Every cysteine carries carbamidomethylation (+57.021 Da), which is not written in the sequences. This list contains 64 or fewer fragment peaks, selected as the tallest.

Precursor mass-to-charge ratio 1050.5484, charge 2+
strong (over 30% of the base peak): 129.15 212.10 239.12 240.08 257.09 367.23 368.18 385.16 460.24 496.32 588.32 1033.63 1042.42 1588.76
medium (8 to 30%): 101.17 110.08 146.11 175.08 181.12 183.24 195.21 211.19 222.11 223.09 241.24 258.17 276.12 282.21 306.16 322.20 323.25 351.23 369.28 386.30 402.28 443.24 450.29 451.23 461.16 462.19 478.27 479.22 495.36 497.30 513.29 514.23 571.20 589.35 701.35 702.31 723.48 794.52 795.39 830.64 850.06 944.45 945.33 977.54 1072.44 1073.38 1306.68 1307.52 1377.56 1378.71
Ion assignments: 175.08 is y1 +R, 276.12 is y2 +T, 460.24 is y4 +PS, 588.32 is y5 +Q, 701.35 is y6 +I, 944.45 is y8 +NE, 1072.44 is y9 +Q, 1306.68 is y11 +SF, 1377.56 is y12 +A, 257.09 is b2 +KQ, 385.16 is b3 +Q, 513.29 is b4 +Q, 723.48 is b6 +PL, 443.24 is y4-NH3, 571.20 is y5-NH3, 239.12 is b2-H2O, 240.08 is b2-NH3, 367.23 is b3-H2O, 368.18 is b3-NH3, 495.36 is b4-H2O, 496.32 is b4-NH3, 101.17 is a1, 794.52 is b7 or y14²⁺, 1042.42 is precursor-NH3²⁺, 369.28 is b3-NH3 iso1, 386.30 is b3 iso1, 461.16 is y4 iso1, 497.30 is b4-NH3 iso1, 589.35 is y5 iso1, 945.33 is y8 iso1, 1073.38 is y9 iso1
Peptide matches:
#1 KQQQPLASFQNEIQPSTR (0.99)
Molecular formula: C90H146N28O30
Calculated monoisotopic mass: 2099.0760 Da
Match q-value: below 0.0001
Observed mass: 2099.082 Da
Order not shown by the fragments: K1-Q2, P5-L6, S8-F9, N11-E12, P15-S16

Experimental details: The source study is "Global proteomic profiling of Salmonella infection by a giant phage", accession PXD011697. This one is from Salmonella phage SPN3US. Experimental condition: material: cells; medium: M9CA medium with glucose. Digested with trypsin. Data acquired on Orbitrap Fusion Lumos. MS2 resolution: low (0.5 m/z tolerance).